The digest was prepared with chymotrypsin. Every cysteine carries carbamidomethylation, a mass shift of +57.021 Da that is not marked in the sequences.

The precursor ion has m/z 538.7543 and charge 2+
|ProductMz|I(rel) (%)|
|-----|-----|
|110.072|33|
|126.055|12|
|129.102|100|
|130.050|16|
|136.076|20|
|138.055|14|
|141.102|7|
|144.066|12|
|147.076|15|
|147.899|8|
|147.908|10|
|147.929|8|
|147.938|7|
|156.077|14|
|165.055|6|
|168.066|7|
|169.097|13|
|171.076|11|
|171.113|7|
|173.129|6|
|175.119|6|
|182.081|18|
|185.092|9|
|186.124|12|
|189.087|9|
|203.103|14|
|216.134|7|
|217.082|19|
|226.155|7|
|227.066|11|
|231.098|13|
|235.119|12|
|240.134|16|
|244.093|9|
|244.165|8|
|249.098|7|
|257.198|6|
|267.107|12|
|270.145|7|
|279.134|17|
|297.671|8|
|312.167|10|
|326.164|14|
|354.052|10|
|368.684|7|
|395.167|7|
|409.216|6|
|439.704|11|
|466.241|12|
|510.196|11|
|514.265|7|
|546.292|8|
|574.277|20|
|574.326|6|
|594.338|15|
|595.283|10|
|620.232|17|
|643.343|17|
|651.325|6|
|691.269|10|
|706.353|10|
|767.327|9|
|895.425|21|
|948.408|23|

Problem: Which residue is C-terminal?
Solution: It is tyrosine (Y).

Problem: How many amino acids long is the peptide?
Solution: 10 residues in total.

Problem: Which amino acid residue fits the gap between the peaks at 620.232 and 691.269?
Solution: The gap is 71.037, which matches alanine (A), residue mass 71.037.

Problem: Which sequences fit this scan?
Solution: KGTVAHEGDY
Probability: 99%

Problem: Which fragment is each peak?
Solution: imm H (110.072), y9 (948.408), b9 (895.425), imm Y (136.076), y1 (182.081), y5 (620.232), b6 (594.338), b2-NH3 (169.097), b2 (186.124), b9-NH3^2 (439.704), y6 (691.269), b7-NH3 (706.353), b6^2 (297.671), b3-NH3 (270.145), internal-AHEG (395.167), internal-TVAH (409.216)

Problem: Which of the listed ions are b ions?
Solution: b2, b6 and b9.

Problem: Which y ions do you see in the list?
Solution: y1, y5, y6 and y9.